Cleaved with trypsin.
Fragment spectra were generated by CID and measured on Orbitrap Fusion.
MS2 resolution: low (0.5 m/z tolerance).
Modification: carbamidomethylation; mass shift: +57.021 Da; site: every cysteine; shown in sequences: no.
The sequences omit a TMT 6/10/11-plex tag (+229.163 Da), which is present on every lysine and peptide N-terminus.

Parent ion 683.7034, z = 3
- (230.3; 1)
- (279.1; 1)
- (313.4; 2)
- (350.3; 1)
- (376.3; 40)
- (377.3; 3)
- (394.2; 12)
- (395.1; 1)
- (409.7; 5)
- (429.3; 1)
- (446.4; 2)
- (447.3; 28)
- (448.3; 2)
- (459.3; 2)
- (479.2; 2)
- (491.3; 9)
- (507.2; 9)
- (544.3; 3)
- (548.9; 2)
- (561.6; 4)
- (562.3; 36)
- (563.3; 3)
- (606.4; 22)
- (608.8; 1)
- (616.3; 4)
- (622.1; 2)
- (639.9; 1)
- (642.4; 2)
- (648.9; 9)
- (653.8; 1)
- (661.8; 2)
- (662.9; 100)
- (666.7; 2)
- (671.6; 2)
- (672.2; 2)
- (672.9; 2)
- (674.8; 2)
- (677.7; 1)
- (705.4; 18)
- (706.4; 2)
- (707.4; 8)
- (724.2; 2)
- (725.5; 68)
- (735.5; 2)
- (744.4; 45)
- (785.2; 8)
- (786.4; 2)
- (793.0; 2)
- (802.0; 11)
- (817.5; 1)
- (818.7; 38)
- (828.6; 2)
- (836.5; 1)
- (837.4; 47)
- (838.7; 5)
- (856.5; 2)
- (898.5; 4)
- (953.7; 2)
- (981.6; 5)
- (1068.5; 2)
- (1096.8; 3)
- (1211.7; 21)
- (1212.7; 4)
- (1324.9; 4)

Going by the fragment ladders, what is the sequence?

Precursor m/z = 683.7034, charge = 3+, neutral mass = 2048.088 Da.

Beginning at water plus a proton (19.018), read the y ions from the C-terminus:
y1 376.3: +357.3 = K(+229.16)
y2 447.3: +71.0 = A
y3 562.3: +115.0 = D
y4 725.5: +163.2 = Y
y6 953.7: +228.2 = a gap (could be D + L/I, or E + V, or M + P, or N + N, in either order)
y7 1068.5: +114.8 = D
From the last y ion to the intact peptide (MH+): 980.6 = a gap (residues unknown)

b series | from N-terminus | start H+ (1.007):
b(n) 459.3: +458.3 = a gap (could be D + N, or Q + T, after taking off the terminal +229.16, in either order)
b(n) 705.4: +246.1 = a gap (could be D + M, or F + V, or M(+15.99) + V, in either order)
b(n) 818.7: +113.3 = L/I
b(n) 981.6: +162.9 = Y
b(n) 1096.8: +115.2 = D
b(n) 1211.7: +114.9 = D
b(n) 1324.9: +113.2 = L/I

Sequence with mass gaps: [458.3][246.1]LYDDLYDAK. Each L may be isoleucine.

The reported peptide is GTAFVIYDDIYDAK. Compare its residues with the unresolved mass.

458.3 Da is [TMT6plex]-GTA, whose residues add up to 458.269.
246.1 Da is FV, whose residues add up to 246.137.
The whole peptide comes to 2048.087 Da, against 2048.088 measured.

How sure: 99%
Assignments: 376.3 [y1]; 377.3 [y1+i]; 447.3 [y2]; 448.3 [y2+i]; 459.3 [b3]; 491.3 [b7^2]; 544.3 [y3-18]; 562.3 [y3]; 563.3 [y3+i]; 606.4 [b4 or b9^2]; 616.3 [y8^2]; 662.9 [b10^2]; 705.4 [b5]; 706.4 [b5+i]; 707.4 [y4-18]; 725.5 [y4]; 735.5 [b11-18^2]; 744.4 [b11^2]; 793.0 [b12-18^2]; 802.0 [b12^2]; 818.7 [b6]; 837.4 [b13^2]; 953.7 [y6]; 981.6 [b7]; 1068.5 [y7]; 1096.8 [b8]; 1211.7 [b9]; 1212.7 [b9+i]; 1324.9 [b10]